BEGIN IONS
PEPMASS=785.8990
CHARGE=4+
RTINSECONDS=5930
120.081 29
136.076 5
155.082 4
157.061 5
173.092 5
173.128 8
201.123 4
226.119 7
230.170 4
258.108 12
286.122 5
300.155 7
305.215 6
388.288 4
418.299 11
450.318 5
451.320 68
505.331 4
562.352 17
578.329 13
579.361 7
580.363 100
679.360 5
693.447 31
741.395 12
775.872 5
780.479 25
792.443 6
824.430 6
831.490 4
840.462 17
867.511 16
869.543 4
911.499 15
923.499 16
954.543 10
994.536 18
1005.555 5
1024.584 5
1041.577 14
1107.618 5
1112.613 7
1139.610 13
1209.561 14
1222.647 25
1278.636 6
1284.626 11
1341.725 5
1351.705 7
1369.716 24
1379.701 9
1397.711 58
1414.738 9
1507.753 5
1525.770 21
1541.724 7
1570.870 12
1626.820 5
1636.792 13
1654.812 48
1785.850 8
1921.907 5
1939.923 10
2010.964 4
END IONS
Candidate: (tmtpro)-LC(cam)YVALDFE(-h2o)QEMATAASSSSLEK(tmtpro) (probable, 85%)
Modifications: a TMTpro tag on the N-terminus, carbamidomethylation on C2, dehydration on E9 and a TMTpro tag on K23 | Formula: C125[13C]14H220N28[15N]4O45S2 | Monoisotopic mass: 3139.5703 Da | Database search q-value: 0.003 | Measured neutral mass: 3139.567 Da | Order not fixed by the main ion series: F8-E9, A13-A15
Explained peaks:
451.320: y(1)
580.363: y(2)
693.447: y(3)
780.479: y(4)
867.511: y(5)
954.543: y(6)
1041.577: y(7)
1112.613: y(8)
418.299: b(1)
578.329: b(2)
741.395: b(3)
840.462: b(4)
911.499: b(5)
1024.584: b(6)
1139.610: b(7)
1397.711: b(9)
1525.770: b(10)
1654.812: b(11)
1785.850: b(12)
562.352: y(2)-18
1379.701: b(9)-18
1507.753: b(10)-18
1636.792: b(11)-18
1939.923: b(14)-18
2010.964: b(15)-18
1369.716: a(9)
1626.820: a(11)
155.082: int AT-18
173.092: int AT
173.128: int SL-28
201.123: int SL
258.108: int QE
300.155: int ALD
120.081: imm. F
136.076: imm. Y
305.215: cleaved tag

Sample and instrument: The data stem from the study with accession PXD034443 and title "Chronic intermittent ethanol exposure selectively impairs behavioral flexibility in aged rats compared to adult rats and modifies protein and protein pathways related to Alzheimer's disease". The material is from Rattus norvegicus. Conditions of this sample: material: hippocampus; time: aged (70 weeks old at start); tmt mix: ethanol gavage and water gavage rats; fraction: 7. Protease: trypsin. Mass spectrometer used: Q Exactive HF.